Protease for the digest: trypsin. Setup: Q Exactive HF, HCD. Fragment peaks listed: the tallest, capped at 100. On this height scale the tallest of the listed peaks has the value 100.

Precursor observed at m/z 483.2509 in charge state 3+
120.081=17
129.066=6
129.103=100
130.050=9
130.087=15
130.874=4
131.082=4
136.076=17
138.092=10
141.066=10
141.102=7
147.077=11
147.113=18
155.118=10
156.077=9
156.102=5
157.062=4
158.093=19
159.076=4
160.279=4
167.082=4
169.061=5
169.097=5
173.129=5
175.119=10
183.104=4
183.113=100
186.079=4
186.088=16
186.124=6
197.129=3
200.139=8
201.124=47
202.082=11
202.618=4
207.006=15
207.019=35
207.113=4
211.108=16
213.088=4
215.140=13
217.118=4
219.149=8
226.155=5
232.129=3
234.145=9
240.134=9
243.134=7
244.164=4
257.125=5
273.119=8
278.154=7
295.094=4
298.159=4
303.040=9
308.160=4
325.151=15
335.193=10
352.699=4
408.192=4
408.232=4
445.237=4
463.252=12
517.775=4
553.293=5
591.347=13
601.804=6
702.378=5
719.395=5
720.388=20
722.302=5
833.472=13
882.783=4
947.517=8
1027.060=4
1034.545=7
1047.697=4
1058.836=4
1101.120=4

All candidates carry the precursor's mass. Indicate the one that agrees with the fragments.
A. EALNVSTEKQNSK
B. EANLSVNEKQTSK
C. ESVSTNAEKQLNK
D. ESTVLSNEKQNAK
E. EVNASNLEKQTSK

EVNASNLEKQTSK, candidate E. Number of matched b and y ions: 2 for A, 7 for B, 2 for C, 1 for D and 12 for E.

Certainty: 0.99
Fragment matches:
  129.103 y1-H2O
  130.087 y1-NH3
  147.113 y1
  201.124 a2
  211.108 b2-H2O
  217.118 y2-NH3
  232.129 y4 2+
  234.145 y2
  273.119 internal NAS
  325.151 b3-H2O
  335.193 y3
  408.232 y7-H2O 2+
  445.237 y4-H2O
  463.252 y4
  517.775 y9 2+
  553.293 y10 2+
  591.347 y5
  601.804 y11-NH3 2+
  702.378 y6-H2O
  720.388 y6
  833.472 y7
  947.517 y8
  1034.545 y9